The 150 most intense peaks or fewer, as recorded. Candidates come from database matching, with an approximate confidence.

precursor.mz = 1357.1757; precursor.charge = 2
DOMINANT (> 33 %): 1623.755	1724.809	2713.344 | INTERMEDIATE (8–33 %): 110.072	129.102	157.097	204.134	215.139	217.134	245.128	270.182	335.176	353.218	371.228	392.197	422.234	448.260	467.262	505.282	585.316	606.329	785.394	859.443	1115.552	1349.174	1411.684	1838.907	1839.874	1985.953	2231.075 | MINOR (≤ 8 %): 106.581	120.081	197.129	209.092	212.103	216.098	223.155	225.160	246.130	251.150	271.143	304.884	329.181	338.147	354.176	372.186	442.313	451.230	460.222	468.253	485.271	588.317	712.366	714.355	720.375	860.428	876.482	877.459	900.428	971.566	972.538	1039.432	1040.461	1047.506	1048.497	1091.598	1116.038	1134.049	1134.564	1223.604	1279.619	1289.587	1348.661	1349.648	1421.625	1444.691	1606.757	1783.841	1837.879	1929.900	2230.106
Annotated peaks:
110.072	imm(H)
120.081	imm(F)
129.102	a2
157.097	b2
197.129	int(IT-H2O)
204.134	y2
212.103	int(NP)
215.139	int(IT)
216.098	int(TN)
217.134	int(PF-CO)
223.155	int(HL-CO)
245.128	int(PF)
246.130	int(PF)+i
251.150	int(HL)
270.182	b3
329.181	int(ITN)
335.176	y3
338.147	int(AEH)
353.218	b4-H2O
371.228	b4
392.197	int(PFF)
448.260	y4
451.230	int(AEHL)
460.222	int(TNPF)
467.262	b5-H2O
468.253	b5-NH3
485.271	b5
505.282	int(PFFL)
585.316	y5
606.329	int(PFFLT)
712.366	b7-NH3
714.355	y6
720.375	b13²⁺
785.394	y7
859.443	b8-NH3
900.428	y8
972.538	b9-NH3
1047.506	y9
1348.661	p-NH3²⁺
1349.174	p-NH3²⁺+i
1411.684	y12
1606.757	y14-NH3
1623.755	y14
1724.809	y15
1837.879	y16
2713.344	p
First choice: GVITNPFFLTPDHQVFDAEHLMGK, confident, 99%
PTMs: none; Elemental formula: C125H185N31O35S; Intensity explained: 77%; Bond coverage: 17 of 23; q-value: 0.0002; Organism: Bacillus subtilis; Observed mass: 2712.337 Da; Order not shown by the fragments: G1-V2, P6-F8, P11-D12, Q14-V15, G23-K24

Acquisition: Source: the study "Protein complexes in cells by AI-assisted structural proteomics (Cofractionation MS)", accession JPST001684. Taxon: Bacillus subtilis subsp. subtilis str. 168. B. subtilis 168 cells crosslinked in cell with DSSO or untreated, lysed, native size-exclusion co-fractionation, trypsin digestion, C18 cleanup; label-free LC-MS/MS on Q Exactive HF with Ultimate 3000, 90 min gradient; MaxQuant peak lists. Sample details: strain: 168. Proteolysis: trypsin.